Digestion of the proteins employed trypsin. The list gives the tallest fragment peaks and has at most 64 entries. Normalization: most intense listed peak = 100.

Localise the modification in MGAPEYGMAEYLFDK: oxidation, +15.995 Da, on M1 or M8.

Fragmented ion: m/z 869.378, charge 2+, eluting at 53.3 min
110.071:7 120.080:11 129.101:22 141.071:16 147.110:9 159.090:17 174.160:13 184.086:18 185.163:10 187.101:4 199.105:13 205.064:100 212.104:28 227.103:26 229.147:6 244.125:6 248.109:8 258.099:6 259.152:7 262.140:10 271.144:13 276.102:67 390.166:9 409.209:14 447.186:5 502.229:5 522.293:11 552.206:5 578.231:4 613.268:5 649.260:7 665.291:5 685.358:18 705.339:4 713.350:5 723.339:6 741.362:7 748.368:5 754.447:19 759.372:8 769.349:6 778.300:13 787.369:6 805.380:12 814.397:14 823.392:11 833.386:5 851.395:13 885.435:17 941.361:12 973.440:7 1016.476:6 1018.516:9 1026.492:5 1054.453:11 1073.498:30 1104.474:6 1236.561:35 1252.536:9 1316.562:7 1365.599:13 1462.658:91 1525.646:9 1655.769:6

M(+15.99)GAPEYGMAEYLFDK, modified at M1. On the basis of b2 at 205.064, b3 at 276.102 and y12 at 1462.658, the site that fits is M1, not M8.

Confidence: high, 99%
Ion assignments:
ion	m/z
imm(F)	120.080
y1-H2O	129.101
b2	205.064
b3-CH4SO	212.104
internal-PE	227.103
a3	248.109
y2	262.140
b3	276.102
internal-PEY	390.166
y3	409.209
internal-PEYG	447.186
y4	522.293
internal-PEYGM	578.231
y5	685.358
y6	814.397
y7	885.435
y8	1016.476
y9	1073.498
y10	1236.561
y11	1365.599
y12	1462.658